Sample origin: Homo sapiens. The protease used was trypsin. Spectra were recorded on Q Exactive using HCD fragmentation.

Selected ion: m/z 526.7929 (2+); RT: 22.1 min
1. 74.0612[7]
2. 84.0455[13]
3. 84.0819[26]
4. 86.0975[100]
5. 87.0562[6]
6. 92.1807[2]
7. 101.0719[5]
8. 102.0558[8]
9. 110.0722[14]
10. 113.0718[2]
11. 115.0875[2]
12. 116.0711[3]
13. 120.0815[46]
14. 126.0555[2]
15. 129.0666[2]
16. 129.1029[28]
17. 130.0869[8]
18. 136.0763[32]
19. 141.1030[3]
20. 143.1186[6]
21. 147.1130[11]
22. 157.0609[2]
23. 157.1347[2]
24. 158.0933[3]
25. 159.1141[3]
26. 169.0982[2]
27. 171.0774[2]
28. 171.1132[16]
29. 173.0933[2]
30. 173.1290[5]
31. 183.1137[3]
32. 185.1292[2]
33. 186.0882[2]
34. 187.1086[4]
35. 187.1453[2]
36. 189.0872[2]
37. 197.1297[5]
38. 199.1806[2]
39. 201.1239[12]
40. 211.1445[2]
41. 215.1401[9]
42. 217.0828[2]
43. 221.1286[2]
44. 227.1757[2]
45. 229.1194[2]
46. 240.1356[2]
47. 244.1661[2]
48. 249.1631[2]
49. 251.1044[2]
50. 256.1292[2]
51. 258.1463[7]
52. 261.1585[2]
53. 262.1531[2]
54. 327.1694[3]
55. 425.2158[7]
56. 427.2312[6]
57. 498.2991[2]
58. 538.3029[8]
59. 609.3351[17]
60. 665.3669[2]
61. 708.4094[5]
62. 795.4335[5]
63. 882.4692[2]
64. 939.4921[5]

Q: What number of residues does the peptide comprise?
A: Its length is 10 residues.

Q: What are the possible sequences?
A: LGSSVALYSR
How sure: secure, 99%
Other possibilities: none found

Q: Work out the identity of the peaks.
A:
86.0975: imm. L/I
136.0763: imm. Y
143.1186: a_2
157.1347: int. AL-CO
158.0933: y_1-NH3
159.1141: int. SV-CO
169.0982: int. SV-H2O
171.1132: b_2
185.1292: int. AL
187.1086: int. SV
240.1356: b_3-H2O
251.1044: int. YS
258.1463: b_3
262.1531: y_2
327.1694: b_4-H2O
425.2158: y_3
538.3029: y_4
609.3351: y_5
708.4094: y_6
795.4335: y_7
882.4692: y_8
939.4921: y_9

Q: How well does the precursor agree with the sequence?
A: The error is +4.8 ppm, given a calculated m/z of 526.7904.